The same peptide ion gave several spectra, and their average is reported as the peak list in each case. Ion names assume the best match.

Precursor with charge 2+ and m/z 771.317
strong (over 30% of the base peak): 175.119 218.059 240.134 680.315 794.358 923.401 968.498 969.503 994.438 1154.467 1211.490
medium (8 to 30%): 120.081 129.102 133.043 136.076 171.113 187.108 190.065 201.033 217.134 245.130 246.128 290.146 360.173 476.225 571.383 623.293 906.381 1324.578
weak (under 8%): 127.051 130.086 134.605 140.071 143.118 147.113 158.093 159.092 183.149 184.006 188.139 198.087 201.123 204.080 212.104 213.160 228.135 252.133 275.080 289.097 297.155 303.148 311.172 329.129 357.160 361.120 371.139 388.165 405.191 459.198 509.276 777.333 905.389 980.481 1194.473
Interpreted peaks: 120.081 F immonium, 133.043 C(cam) immonium, 143.118 int LG-CO, 158.093 y1-NH3, 159.092 W immonium, 171.113 int LG, 175.119 y1, 190.065 a2, 218.059 b2, 289.097 int GC[Carbamidomethyl]A, 290.146 y2, 303.148 a3, 360.173 a4, 361.120 int C[Carbamidomethyl]AE, 388.165 b4, 459.198 y3-NH3, 476.225 y3, 623.293 y4, 680.315 y5, 777.333 y6-NH3, 794.358 y6, 905.389 y7-H2O, 906.381 y7-NH3, 923.401 y7, 994.438 y8, 1154.467 y9, 1194.473 y10-NH3, 1211.490 y10, 1324.578 y11
Best match: GC[Carbamidomethyl]LGC[Carbamidomethyl]AENGFWDR
Confidence: 99%
Theoretical neutral mass: 1540.6187 Da; Order not shown by the fragments: G1-C2

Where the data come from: The analysed material came from Escherichia coli. The experiment used HCD for fragmentation.